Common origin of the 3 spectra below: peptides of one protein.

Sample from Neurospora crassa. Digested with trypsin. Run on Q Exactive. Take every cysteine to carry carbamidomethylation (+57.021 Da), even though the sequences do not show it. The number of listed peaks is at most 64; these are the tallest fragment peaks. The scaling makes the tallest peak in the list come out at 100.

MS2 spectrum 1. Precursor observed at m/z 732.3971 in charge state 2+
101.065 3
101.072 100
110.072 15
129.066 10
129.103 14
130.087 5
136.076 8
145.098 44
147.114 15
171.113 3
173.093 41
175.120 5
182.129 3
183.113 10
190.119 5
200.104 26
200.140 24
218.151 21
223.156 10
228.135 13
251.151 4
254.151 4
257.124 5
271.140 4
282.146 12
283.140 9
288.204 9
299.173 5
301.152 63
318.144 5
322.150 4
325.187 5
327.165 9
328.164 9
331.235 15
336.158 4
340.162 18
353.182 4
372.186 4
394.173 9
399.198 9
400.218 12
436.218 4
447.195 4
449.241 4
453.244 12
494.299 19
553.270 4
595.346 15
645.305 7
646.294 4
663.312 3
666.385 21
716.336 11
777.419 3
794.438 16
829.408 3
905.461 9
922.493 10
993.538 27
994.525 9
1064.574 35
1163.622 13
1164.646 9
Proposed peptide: TAQVAAQQATYLAK, 0.99
Peak assignments:
101.07	Imm-Q
129.10	y1-H2O
130.09	y1-NH3
136.08	Imm-Y
145.10	a2
147.11	y1
171.11	internal-VA
173.09	b2
200.10	internal-AQ
200.14	y2-H2O
218.15	y2
228.14	internal-QV
257.12	internal-QQ
271.14	internal-AAQ
283.14	b3-H2O
299.17	internal-AQV
301.15	b3
318.14	internal-ATY-H2O
328.16	internal-AQQ
331.24	y3
336.16	internal-ATY
399.20	internal-AAQQ
400.22	b4
449.24	internal-ATYL
453.24	b5-H2O
494.30	y4
595.35	y5
666.39	y6
777.42	y7-NH3
794.44	y7
905.46	y8-NH3
922.49	y8
993.54	y9
1064.57	y10

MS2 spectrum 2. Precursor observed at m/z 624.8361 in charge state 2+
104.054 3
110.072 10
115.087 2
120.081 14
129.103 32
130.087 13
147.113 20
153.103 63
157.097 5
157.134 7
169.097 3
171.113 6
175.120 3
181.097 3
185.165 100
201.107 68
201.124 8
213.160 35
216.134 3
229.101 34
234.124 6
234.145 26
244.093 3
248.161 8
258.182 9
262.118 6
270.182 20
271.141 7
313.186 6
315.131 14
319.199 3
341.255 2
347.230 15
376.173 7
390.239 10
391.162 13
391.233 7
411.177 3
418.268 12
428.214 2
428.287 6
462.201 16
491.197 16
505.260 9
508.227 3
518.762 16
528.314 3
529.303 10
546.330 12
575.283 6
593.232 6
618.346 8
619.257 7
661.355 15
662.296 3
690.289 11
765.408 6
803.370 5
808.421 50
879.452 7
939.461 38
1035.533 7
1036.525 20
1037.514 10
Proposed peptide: VLPMFDQALSK, 0.99
Peak assignments:
104.05	Imm-M
120.08	Imm-F
129.10	y1-H2O
130.09	y1-NH3
147.11	y1
185.17	a2
201.11	internal-PM-CO
201.12	internal-LS
213.16	b2
216.13	y2-H2O
229.10	internal-PM
234.15	y2
244.09	internal-DQ
313.19	internal-QAL
315.13	internal-DQA
347.23	y3
376.17	internal-PMF
391.16	internal-FDQ
418.27	y4
428.21	internal-DQAL
462.20	internal-FDQA
491.20	internal-PMFD
518.76	y9²⁺
528.31	y5-H2O
529.30	y5-NH3
546.33	y5
619.26	internal-PMFDQ
661.36	y6
690.29	internal-PMFDQA
808.42	y7
939.46	y8
1036.53	y9

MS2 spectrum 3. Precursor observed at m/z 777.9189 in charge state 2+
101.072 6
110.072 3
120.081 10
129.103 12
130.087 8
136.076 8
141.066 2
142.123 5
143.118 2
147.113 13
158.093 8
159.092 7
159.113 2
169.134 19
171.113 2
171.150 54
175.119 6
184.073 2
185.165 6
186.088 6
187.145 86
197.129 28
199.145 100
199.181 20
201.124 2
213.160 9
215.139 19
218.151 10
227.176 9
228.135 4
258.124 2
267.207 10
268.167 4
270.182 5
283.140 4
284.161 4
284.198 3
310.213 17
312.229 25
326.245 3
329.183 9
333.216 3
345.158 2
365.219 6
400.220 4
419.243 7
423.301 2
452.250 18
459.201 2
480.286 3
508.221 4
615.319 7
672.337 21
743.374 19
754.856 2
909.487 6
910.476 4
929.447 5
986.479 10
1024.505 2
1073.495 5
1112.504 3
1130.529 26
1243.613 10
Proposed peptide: VVILGSGWAGYSFAK, 0.99
Peak assignments:
120.08	Imm-F
129.10	y1-H2O
130.09	y1-NH3
136.08	Imm-Y
143.12	internal-LG-CO
147.11	y1
159.09	Imm-W
171.11	internal-LG
171.15	a2
185.17	internal-VI-CO
199.15	b2
199.18	internal-IL-CO
201.12	y2-NH3
213.16	internal-VI
218.15	y2
227.18	internal-IL
258.12	internal-WA
284.20	internal-ILG
312.23	b3
326.25	internal-VIL
365.22	y3
452.25	y4
615.32	y5
672.34	y6
743.37	y7
929.45	y8
986.48	y9
1130.53	y11
1243.61	y12

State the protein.
Pyridine nucleotide-disulfide oxidoreductase (ndi-1, Q7RXQ5).

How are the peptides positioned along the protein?
VVILGSGWAGYSFAK (45-59), VLPMFDQALSK (274-284), TAQVAAQQATYLAK (439-452).

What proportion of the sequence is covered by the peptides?
7% coverage, from 40 of 538 residues.